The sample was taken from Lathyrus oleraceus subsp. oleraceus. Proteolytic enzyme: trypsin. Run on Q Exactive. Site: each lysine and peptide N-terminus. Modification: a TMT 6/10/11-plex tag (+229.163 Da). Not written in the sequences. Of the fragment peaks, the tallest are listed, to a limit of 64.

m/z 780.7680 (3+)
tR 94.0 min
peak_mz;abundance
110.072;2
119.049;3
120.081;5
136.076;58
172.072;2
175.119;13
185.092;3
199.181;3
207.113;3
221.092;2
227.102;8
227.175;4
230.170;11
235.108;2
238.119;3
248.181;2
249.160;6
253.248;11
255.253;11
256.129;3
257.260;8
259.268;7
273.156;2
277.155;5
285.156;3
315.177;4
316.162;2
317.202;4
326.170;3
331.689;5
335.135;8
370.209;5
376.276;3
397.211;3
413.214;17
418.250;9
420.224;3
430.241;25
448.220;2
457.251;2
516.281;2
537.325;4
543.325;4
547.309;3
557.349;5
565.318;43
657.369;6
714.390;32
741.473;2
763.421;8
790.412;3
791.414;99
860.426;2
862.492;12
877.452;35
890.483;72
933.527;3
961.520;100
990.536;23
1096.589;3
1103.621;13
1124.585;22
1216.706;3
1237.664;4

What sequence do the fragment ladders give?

The precursor ion (m/z 780.7680, charge 3+) has a neutral mass of 2339.282 Da.

Start at 19.018 (water plus a proton) and follow the y series from the C-terminus:
y1 175.119: +156.101 = R
y 430.241: +255.122 = an unresolved gap
y 543.325: +113.084 = L/I
y 657.369: +114.044 = N
y 714.390: +57.021 = G
y 877.452: +163.062 = Y
y 990.536: +113.084 = L/I
y 1103.621: +113.085 = L/I
y 1216.706: +113.085 = L/I
MH+ exceeds the last y ion by 1123.58, corresponding to an unresolved gap

b-ion ladder, read starting at the N-terminus, from a single proton (1.007):
b1 317.202: +316.195 = S with the terminal +229.16
b2 418.250: +101.048 = T
b3 565.318: +147.068 = F
b5 791.414: +226.096 = possibly E + P (order not shown)
b6 890.483: +99.069 = V
b7 961.520: +71.037 = A
b8 1124.585: +163.065 = Y
b9 1237.664: +113.079 = L/I

Result: STF[gap 226.096]VAYLLLYGNL[gap 255.122]R, incomplete where a mass is shown. L = Leu or Ile.

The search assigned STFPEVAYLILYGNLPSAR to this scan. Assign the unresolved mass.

PE weighs 226.095, for the gap of 226.096.
PSA weighs 255.122, for the gap of 255.122.
Total: 2339.273 Da calculated, 2339.282 Da from the precursor.

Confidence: very high, 99%
Fragment assignments:
ion	m/z
y1+	175.119
y4+	430.241
y5+	543.325
y6+	657.369
y7+	714.390
y8+	877.452
y9+	990.536
y10+	1103.621
y11+	1216.706
b1+	317.202
b2+	418.250
b3+	565.318
b5+	791.414
b6+	890.483
b7+	961.520
b8+	1124.585
b9+	1237.664
y3-H2O+	315.177
y3-NH3+	316.162
y4-NH3+	413.214
y4-NH3++	207.113
y8-NH3+	860.426
b3-H2O+	547.309
a3+	537.325
a5+	763.421
a6+	862.492
a7+	933.527
a8+	1096.589
int GN	172.072
int PS	185.092
int LI-CO	199.181
int YG	221.092
int PE	227.102
int LI	227.175
int AY	235.108
int PSA-H2O	238.119
int YL-CO	249.160
int PSA	256.129
int YL	277.155
int GNL	285.156
int PEV	326.170
int YGN	335.135
int PEVA	397.211
int LYGN	448.220
Imm-F	120.081
Imm-Y	136.076
intact tag	230.170